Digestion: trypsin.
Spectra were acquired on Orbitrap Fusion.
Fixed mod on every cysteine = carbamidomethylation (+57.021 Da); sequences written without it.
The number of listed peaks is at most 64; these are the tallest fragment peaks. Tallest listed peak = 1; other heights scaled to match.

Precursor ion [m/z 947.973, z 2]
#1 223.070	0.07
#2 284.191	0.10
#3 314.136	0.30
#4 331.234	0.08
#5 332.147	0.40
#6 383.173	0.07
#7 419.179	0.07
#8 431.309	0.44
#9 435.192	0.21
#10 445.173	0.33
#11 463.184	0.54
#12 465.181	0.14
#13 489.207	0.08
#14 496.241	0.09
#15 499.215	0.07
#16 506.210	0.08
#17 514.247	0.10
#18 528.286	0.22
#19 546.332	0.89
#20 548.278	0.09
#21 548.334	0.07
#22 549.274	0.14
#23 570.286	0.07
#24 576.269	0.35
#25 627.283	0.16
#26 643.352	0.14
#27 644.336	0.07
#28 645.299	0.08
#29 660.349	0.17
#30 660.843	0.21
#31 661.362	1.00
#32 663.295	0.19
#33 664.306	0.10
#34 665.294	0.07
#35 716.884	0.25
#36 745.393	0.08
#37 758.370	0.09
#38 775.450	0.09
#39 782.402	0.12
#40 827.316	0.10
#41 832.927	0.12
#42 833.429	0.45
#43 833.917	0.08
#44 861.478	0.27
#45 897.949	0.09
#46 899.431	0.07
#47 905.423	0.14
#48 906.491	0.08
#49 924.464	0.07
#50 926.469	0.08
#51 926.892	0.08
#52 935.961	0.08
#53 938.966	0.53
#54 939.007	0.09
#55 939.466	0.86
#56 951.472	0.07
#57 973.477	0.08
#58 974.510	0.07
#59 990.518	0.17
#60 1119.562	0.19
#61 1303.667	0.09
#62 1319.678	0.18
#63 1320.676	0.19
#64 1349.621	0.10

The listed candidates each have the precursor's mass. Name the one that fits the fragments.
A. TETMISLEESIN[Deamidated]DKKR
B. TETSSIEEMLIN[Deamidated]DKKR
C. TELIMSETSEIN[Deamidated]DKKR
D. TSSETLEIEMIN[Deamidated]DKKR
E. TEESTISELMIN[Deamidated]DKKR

A
Compare the matched b and y ions: 17 for A, 9 for B, 7 for C, 5 for D and 5 for E.

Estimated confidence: confident
Annotation: 661.362 y5, 546.332 y4, 939.466 p-NH3++, 463.184 b4, 938.966 p-H2O++, 431.309 y3, 332.147 b3, 576.269 b5, 445.173 b4-H2O, 314.136 b3-H2O, 861.478 y7, 716.884 y12++, 435.192 a4, 663.295 b6, 1320.676 y11 isotope, 1119.562 y9, 1319.678 y11, 990.518 y8, 660.349 y11++, 643.352 y5-H2O, 905.423 b8, 832.927 y14++, 782.402 y13++, 1349.621 b12, 758.370 b7-H2O, 644.336 y5-NH3